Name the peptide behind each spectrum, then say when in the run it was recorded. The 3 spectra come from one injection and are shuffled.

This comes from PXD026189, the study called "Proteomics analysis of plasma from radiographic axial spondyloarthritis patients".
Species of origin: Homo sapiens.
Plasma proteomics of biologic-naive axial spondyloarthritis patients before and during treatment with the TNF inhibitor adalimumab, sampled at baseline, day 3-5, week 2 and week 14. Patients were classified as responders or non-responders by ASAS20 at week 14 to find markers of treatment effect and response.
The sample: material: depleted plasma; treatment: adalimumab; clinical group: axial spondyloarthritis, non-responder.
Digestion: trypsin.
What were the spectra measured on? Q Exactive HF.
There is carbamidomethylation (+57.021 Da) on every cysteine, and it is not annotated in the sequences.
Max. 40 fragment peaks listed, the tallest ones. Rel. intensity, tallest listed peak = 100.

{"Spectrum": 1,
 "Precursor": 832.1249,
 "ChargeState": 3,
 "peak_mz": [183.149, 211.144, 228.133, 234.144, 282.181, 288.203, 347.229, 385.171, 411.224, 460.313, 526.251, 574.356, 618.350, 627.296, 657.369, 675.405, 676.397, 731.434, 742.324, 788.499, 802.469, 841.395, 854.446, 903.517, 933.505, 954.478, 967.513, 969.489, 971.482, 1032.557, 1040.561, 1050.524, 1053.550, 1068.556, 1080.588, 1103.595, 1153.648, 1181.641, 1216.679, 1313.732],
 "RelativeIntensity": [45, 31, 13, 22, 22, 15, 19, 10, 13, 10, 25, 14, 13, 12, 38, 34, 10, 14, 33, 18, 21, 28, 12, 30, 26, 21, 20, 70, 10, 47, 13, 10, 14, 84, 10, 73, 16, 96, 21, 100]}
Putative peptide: KVPTADLEDVLPLAEDITNILSK (99%)
Annotated peaks: 211.14 -> b2-NH3 | 228.13 -> int. NI | 234.14 -> y2 | 282.18 -> int. PLA | 347.23 -> y3 | 385.17 -> int. PTAD | 411.22 -> int. PLAE | 460.31 -> y4 | 526.25 -> int. PLAED | 574.36 -> y5 | 627.30 -> int. PTADLE | 657.37 -> y12++ | 675.41 -> y6 | 903.52 -> y8 | 933.51 -> y17-NH3++ | 969.49 -> b9 | 1032.56 -> y9 | 1040.56 -> a10 | 1068.56 -> b10 | 1103.60 -> y10 | 1153.65 -> a11 | 1181.64 -> b11 | 1216.68 -> y11 | 1313.73 -> y12
Elution time: 90.0 minutes

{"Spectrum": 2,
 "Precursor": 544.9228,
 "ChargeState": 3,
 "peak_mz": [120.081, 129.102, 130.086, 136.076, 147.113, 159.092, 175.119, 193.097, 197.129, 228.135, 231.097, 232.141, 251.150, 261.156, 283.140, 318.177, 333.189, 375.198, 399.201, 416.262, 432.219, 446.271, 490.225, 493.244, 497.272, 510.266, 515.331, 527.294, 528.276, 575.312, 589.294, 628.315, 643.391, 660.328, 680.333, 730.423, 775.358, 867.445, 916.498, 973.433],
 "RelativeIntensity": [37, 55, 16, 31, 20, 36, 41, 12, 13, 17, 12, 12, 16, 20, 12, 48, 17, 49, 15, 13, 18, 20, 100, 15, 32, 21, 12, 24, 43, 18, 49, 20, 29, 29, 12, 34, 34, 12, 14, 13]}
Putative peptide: TPVAQMTEDAVDAER (99%)
Annotated peaks: 175.12 -> y1 | 375.20 -> y3 | 490.23 -> y4 | 497.27 -> b5 | 589.29 -> y5 | 628.32 -> b6 | 660.33 -> y6 | 775.36 -> y7 | 973.43 -> b9
Elution time: 50.9 minutes

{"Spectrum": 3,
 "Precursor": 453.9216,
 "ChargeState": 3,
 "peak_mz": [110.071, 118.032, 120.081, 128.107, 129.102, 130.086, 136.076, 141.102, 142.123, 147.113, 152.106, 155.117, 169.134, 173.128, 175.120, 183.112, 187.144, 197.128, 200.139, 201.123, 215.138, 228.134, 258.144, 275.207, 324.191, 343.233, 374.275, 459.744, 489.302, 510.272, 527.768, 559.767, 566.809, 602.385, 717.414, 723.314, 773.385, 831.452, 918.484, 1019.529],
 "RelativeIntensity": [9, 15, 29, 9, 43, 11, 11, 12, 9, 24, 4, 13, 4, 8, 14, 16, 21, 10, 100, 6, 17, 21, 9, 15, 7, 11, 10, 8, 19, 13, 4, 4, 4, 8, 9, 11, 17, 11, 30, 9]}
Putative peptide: NILTSNN[Deamidated]IDVKK (90%); NILTSN[Deamidated]NIDVKK (10%)
Annotated peaks, assuming the first: 129.10 -> y1-H2O | 130.09 -> y1-NH3 | 147.11 -> y1 | 187.14 -> int. LT-CO | 197.13 -> int. LT-H2O | 200.14 -> a2 | 215.14 -> int. LT | 228.13 -> b2 | 275.21 -> y2 | 324.19 -> b3-NH3 | 374.28 -> y3 | 459.74 -> y8++ | 489.30 -> y4 | 510.27 -> y9++ | 566.81 -> y10++ | 602.39 -> y5 | 717.41 -> y6 | 831.45 -> y7 | 918.48 -> y8 | 1019.53 -> y9
Elution time: 36.1 minutes